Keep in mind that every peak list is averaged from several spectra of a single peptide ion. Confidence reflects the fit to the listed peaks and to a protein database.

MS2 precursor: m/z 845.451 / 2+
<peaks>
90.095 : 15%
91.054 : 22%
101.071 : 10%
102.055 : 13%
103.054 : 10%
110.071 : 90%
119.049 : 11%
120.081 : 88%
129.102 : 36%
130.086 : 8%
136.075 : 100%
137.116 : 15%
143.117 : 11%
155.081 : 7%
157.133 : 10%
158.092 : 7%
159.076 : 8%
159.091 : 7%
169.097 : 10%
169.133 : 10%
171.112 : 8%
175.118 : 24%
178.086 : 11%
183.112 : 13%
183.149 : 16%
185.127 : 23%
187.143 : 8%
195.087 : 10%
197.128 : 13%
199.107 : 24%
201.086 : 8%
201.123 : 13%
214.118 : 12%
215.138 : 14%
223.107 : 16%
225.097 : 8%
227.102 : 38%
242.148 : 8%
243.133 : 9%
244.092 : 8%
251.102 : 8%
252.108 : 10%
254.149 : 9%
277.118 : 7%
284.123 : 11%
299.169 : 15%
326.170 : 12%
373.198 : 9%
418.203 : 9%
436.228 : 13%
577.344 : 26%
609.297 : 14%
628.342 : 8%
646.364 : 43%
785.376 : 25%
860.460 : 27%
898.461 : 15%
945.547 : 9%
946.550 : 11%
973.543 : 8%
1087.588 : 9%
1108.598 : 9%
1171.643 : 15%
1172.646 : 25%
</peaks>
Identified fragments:
185.127	y1
242.148	y2
299.169	y3
436.228	y4
646.364	y6
945.547	y9
1171.643	y11
159.076	b2
252.108	internal-HGG
326.170	internal-PEV
102.055	imm(E)
110.071	imm(H)
120.081	imm(F)
Possible sequences:
1. SAVNFPEVSLPLHGGR[Label:13C(6)15N(4)] (secure, 99%)
Modified residues: a heavy SILAC label on R16 | Share of listed intensity explained: 31% | From protein: D-3-phosphoglycerate dehydrogenase (serA, P0A9T0) | Location: 323-338 | Organism: Escherichia coli | Stretches of unproven order: S1-A2, V3-F5, P6-E7, V8-L10, P11-L12

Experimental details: Sample: Escherichia coli. Which fragmentation method? HCD.